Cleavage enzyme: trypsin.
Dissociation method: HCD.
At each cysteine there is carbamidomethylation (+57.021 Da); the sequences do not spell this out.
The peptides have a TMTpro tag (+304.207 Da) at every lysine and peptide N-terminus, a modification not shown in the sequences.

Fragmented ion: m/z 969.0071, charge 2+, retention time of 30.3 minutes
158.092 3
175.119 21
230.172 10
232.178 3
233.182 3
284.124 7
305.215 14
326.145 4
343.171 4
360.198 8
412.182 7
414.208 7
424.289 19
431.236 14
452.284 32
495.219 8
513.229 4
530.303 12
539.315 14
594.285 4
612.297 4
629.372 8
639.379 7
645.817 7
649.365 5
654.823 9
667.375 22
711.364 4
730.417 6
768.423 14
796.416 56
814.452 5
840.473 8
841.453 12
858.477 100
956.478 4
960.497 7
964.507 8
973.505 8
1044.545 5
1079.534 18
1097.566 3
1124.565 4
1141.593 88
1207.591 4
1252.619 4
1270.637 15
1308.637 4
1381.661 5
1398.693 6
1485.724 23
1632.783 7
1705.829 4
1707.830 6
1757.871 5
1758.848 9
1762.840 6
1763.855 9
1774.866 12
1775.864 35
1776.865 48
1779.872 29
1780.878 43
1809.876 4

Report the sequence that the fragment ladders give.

In neutral form, the 2+ precursor at m/z 969.0071 has a mass of 1936.000 Da.

From the C-terminus, the y series, with water plus one proton (19.018) as its origin:
y1 175.119: +156.101 = R
y3 360.198: +185.079 = possibly A + N, or G + Q (order not shown)
y4 431.236: +71.038 = A
y5 530.303: +99.067 = V
y6 629.372: +99.069 = V
y7 730.417: +101.045 = T
y8 858.477: +128.060 = Q
y9 973.505: +115.028 = D
y10 1044.545: +71.040 = A
y11 1141.593: +97.048 = P
y12 1270.637: +129.044 = E
y13 1398.693: +128.056 = Q
y14 1485.724: +87.031 = S
Intact peptide (MH+) less the final y ion: 451.28 = F with the terminal +304.21

For the b series, read from the N-terminus and start from a proton (1.007):
b1 452.284: +451.277 = F with the terminal +304.21
b2 539.315: +87.031 = S
b3 667.375: +128.060 = Q
b4 796.416: +129.041 = E
b6 964.507: +168.091 = possibly A + P (order not shown)
b7 1079.534: +115.027 = D
b8 1207.591: +128.057 = Q
b9 1308.637: +101.046 = T

Reading, N- to C-terminus: FSQEPADQTVVA(185.079 Da)R (unresolved stretches are given as masses).

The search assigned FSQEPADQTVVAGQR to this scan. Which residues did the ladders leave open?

The gap of 185.079 is GQ, calculated 185.080.
The peptide's calculated mass is 1935.997 Da.

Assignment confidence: 0.99
Peak identities: 158.092: y1-NH3, 175.119: y1, 284.124: internal-PAD, 305.215: cleaved tag, 343.171: y3-NH3, 360.198: y3, 412.182: internal-PADQ, 414.208: y4-NH3, 424.289: a1, 431.236: y4, 452.284: b1, 513.229: internal-PADQT, 530.303: y5, 539.315: b2, 612.297: internal-PADQTV, 629.372: y6, 639.379: a3, 649.365: b3-H2O, 667.375: b3, 730.417: y7, 768.423: a4, 796.416: b4, 840.473: y8-H2O, 841.453: y8-NH3, 858.477: y8, 956.478: y9-NH3, 960.497: prec-NH3(2+), 964.507: b6, 973.505: y9, 1044.545: y10, 1079.534: b7, 1124.565: y11-NH3, 1141.593: y11, 1207.591: b8, 1252.619: y12-H2O, 1270.637: y12, 1308.637: b9, 1381.661: y13-NH3, 1398.693: y13, 1485.724: y14